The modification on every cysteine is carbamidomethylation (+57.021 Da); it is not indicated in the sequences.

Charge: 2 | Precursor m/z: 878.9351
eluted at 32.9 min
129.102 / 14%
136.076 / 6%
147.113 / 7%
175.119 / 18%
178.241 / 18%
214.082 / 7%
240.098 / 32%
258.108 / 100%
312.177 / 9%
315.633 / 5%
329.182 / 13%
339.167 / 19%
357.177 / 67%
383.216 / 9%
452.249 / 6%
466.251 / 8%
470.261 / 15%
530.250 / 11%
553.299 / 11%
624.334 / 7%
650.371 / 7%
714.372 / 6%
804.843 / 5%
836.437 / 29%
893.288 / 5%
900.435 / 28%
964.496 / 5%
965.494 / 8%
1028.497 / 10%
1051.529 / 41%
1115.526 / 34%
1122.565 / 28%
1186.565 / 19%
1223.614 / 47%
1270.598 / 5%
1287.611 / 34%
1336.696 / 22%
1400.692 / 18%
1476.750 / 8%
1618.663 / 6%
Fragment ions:
ion	m/z
b2	258.108
b3	357.177
y12-CH4SO	1223.614
y10-CH4SO	1051.529
y12	1287.611
y10	1115.526
b2-H2O	240.098
y8-CH4SO	836.437
y11-CH4SO	1122.565
y8	900.435
y13-CH4SO	1336.696
y11	1186.565
b3-H2O	339.167
y1	175.119
y13	1400.692
b4	470.261
a3	329.182
y4	530.250
b5-H2O	553.299
y9	1028.497
y3	383.216
y2	312.177
y4-CH4SO	466.251
y6-CH4SO	650.371
b6-H2O	624.334
b4-H2O	452.249
y6	714.372
y9-CH4SO	964.496
Assignment: [+42.0106]-TNVLTASQGEAIM[+15.9949]AHR, probability 0.85
Modifications: acetylation on the N-terminus and oxidation on M13
Matched intensity: 87%
Cleavages seen: 12 of 15
Neutral mass: 1755.856 Da

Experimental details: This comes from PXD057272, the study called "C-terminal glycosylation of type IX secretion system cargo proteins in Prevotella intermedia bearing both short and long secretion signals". The sample was obtained from Prevotella intermedia ATCC 25611 = DSM 20706. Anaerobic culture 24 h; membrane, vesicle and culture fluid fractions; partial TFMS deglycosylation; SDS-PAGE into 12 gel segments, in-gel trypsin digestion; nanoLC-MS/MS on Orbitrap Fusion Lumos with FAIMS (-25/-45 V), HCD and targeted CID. Experimental condition: strain: ATCC 25611; medium: brain-heart infusion and tryptic soy broth with hemin, vitamin K and cysteine; time: 24 h growth. Cleaved with trypsin. Tandem mass spectra were obtained on Orbitrap Fusion Lumos.